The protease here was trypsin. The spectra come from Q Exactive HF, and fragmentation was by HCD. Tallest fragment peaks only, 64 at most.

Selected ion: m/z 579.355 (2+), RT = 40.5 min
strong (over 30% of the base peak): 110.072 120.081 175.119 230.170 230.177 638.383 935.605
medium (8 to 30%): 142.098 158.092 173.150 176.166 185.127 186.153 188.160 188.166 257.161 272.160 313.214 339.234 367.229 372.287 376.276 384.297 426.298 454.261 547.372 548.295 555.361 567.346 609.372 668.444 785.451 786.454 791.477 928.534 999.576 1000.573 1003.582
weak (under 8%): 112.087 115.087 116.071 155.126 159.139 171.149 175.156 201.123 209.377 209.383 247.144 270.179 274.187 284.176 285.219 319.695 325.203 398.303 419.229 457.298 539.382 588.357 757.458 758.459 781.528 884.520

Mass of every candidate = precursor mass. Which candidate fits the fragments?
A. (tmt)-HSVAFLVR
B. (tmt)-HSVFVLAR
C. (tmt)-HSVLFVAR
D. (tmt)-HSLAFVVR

D ((tmt)-HSLAFVVR). b and y ions matched: 6 for A, 4 for B, 4 for C and 10 for D.

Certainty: confident
Fragment ions: 230.170 [tag ion]; 175.119 [y(1)]; 110.072 [H immonium]; 638.383 [b(4)]; 120.081 [F immonium]; 785.451 [b(5)]; 791.477 [y(7)]; 454.261 [b(2)]; 272.160 [SLA internal]; 158.092 [y(1)-17]; 367.229 [b(1)]; 567.346 [b(3)]; 257.161 [y(2)-17]; 339.234 [a(1)]; 319.695 [b(4)^2+]; 419.229 [SLAF internal]; 757.458 [a(5)]; 112.087 [R-17 immonium]; 884.520 [b(6)]; 274.187 [y(2)]